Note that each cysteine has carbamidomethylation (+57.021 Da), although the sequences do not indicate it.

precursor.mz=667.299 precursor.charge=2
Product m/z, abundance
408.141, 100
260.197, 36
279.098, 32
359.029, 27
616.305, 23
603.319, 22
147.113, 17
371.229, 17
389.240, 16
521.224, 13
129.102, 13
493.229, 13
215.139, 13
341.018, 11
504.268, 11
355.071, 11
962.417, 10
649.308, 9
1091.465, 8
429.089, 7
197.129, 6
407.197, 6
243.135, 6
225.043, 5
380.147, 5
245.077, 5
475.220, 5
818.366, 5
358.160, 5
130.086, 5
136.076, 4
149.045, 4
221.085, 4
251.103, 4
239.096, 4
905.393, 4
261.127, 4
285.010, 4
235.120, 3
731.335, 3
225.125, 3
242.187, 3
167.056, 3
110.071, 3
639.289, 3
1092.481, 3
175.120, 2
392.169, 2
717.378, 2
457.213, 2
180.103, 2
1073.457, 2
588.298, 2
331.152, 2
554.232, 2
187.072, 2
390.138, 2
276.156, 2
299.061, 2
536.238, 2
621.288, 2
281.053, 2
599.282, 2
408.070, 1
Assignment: ELEGSSDPEQSR [90%]
Mods: none
Chemical formula: C52H84N16O25
Monoisotopic mass: 1332.5794 Da
Explained intensity: 15%
Backbone bonds with an ion: 7 of 11
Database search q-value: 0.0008
Source protein: Desmoplakin-A (dspa, A0A8M2BID5)
Species: Danio rerio
Neutral mass: 1332.583 Da
Annotation:
175.120 → y1
215.139 → a2
225.125 → b2-H2O
243.135 → b2
599.282 → y5-NH3
616.305 → y5
731.335 → y6
818.366 → y7
905.393 → y8
962.417 → y9
1073.457 → y10-H2O
1091.465 → y10

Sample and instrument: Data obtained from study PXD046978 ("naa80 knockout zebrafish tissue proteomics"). Sample origin: Danio rerio. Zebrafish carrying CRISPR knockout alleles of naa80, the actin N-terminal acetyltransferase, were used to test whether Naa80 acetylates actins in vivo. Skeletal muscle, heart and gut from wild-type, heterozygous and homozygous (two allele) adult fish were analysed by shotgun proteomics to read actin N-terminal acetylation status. Sample conditions: material: gut; genotype: wild type. The digest was prepared with trypsin. Recorded with HCD fragmentation (instrument: Orbitrap Exploris 480).